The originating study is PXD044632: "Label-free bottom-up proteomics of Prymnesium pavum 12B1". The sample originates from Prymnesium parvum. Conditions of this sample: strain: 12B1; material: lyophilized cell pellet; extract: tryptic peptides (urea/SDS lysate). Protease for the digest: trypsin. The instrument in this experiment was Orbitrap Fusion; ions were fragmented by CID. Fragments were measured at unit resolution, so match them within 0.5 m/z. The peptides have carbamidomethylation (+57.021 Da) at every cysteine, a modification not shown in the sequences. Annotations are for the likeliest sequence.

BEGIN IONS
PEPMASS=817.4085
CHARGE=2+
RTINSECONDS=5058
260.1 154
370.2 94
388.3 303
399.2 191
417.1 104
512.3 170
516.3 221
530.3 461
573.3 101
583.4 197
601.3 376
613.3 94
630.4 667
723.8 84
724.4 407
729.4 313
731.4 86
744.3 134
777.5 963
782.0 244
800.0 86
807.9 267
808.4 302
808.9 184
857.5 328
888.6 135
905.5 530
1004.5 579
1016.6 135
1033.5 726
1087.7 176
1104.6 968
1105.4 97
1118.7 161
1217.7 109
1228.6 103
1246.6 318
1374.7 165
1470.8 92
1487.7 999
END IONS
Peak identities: 388.3 [y3]; 516.3 [y4]; 630.4 [y5]; 777.5 [y6]; 905.5 [y7]; 1033.5 [y8]; 1104.6 [y9]; 1217.7 [y10]; 724.4 [y12²⁺]; 417.1 [b4]; 530.3 [b5]; 601.3 [b6]; 729.4 [b7]; 857.5 [b8]; 1004.5 [b9]; 1118.7 [b10]; 1246.6 [b11]; 1374.7 [b12]; 1487.7 [b13]; 370.2 [y3-H2O]; 613.3 [y5-NH3]; 888.6 [y7-NH3]; 1016.6 [y8-NH3]; 1087.7 [y9-NH3]; 399.2 [b4-H2O]; 512.3 [b5-H2O]; 583.4 [b6-H2O]; 1228.6 [b11-H2O]; 1470.8 [b13-NH3]; 260.1 [a3]; 573.3 [a6]; 808.4 [p-H2O²⁺]
Match: DATEIAQQFNQQIK - 0.99
Formula: C70H112N20O25
Calculated monoisotopic mass: 1632.8107 Da
Explained intensity: 90%
Backbone bonds with an ion: 11 of 13
Measured neutral mass: 1632.802 Da
Order not fixed by the main ion series: D1-A2, T3-E4